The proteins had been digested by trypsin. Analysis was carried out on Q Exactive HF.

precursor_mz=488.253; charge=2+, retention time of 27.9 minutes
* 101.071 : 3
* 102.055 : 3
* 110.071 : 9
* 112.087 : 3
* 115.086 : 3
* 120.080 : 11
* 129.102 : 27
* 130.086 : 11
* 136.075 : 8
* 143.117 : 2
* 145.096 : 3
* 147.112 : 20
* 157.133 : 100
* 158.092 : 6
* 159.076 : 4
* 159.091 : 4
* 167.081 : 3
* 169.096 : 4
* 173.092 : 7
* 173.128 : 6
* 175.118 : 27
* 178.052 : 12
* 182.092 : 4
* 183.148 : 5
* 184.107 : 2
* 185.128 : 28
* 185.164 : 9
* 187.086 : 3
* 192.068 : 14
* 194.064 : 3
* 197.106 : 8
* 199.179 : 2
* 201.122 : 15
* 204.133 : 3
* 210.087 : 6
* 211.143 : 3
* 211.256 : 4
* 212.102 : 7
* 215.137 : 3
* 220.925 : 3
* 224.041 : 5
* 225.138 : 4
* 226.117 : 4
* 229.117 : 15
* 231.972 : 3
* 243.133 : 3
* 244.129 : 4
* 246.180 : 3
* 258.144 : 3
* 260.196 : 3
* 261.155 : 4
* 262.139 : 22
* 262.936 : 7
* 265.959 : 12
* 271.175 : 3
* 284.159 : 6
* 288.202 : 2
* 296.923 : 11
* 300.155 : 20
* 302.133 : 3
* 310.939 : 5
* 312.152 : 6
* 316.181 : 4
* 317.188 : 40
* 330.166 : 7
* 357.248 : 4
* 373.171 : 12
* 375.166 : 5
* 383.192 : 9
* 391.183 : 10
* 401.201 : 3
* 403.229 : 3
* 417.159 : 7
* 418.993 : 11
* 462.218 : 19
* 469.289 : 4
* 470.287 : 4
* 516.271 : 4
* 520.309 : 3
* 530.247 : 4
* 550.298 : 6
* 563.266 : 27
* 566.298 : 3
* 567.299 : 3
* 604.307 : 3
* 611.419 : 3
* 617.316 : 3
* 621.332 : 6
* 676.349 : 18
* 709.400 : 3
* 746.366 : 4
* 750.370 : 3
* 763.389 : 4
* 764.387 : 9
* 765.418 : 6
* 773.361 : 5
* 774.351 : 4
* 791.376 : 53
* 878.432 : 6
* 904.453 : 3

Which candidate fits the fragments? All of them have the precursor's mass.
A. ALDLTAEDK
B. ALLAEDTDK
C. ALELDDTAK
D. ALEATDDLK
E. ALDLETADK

A; ALDLTAEDK. Matched b and y ions by option: 10 for A, 5 for B, 4 for C, 5 for D and 8 for E.

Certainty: very high, 99%
Fragment matches:
| m/z | ion |
|---|---|
| 157.133 | a2 |
| 791.376 | y7 |
| 185.128 | b2 |
| 563.266 | y5 |
| 129.102 | y1-18 |
| 262.139 | y2 |
| 147.112 | y1 |
| 300.155 | b3 |
| 462.218 | y4 |
| 676.349 | y6 |
| 229.117 | internal LD |
| 201.122 | internal LD-28 |
| 373.171 | y3-18 |
| 130.086 | y1-17 |
| 391.183 | y3 |
| 173.092 | internal TA |
| 417.159 | internal TAED |
| 330.166 | y6-17^2 |
| 773.361 | y7-18 |
| 244.129 | y2-18 |
| 774.351 | y7-17 |
| 215.137 | internal LT |
| 302.133 | internal TAE |
| 904.453 | y8 |
| 401.201 | internal DLTA |
| 102.055 | E immonium |
| 145.096 | internal TA-28 |